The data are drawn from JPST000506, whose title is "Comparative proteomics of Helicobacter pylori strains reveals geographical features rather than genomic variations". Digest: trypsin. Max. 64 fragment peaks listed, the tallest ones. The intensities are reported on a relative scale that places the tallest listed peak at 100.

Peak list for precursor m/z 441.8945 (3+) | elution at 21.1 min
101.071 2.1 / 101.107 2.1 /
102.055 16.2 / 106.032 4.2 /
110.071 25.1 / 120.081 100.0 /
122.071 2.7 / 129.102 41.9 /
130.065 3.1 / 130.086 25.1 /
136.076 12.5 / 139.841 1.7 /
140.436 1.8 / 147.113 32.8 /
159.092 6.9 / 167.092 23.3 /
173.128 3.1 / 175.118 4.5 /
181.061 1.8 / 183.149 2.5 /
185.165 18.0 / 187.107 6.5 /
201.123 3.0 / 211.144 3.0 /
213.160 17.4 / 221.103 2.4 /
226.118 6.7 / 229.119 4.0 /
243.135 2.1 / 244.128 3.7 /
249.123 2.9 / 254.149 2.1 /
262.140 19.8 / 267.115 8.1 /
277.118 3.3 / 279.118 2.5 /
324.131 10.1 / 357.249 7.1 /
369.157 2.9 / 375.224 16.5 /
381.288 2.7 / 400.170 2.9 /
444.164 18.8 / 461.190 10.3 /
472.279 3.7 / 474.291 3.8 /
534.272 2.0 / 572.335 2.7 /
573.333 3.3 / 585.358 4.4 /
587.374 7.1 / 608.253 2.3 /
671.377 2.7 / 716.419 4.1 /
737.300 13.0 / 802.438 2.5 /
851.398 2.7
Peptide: (+57.02)-HEHFELVLDK
Estimated probability: 30%
Also possible: H(+57.02)EHFELVLDK - 30%; HE(+57.02)HFELVLDK - 10%; HEH(+57.02)FELVLDK - 5%
The peaks do not settle the modification site.
Observed mass: 1322.662 Da
Fragment ions for the first candidate:
  120.081 imm F
  129.102 y1-H2O
  147.113 y1
  110.071 imm H
  130.086 y1-NH3
  167.092 a1
  262.140 y2
  185.165 internal LV-CO
  213.160 internal LV
  375.224 y3
  102.055 imm E
  737.300 b5
  461.190 b3
  324.131 b2
  587.374 y5
  716.419 y6
  229.119 internal LD
  474.291 y4
  244.128 y2-H2O
  277.118 internal FE
  201.123 internal LD-CO
  249.123 internal FE-CO
  369.157 b5++
  608.253 b4
  101.107 imm K
  243.135 internal EL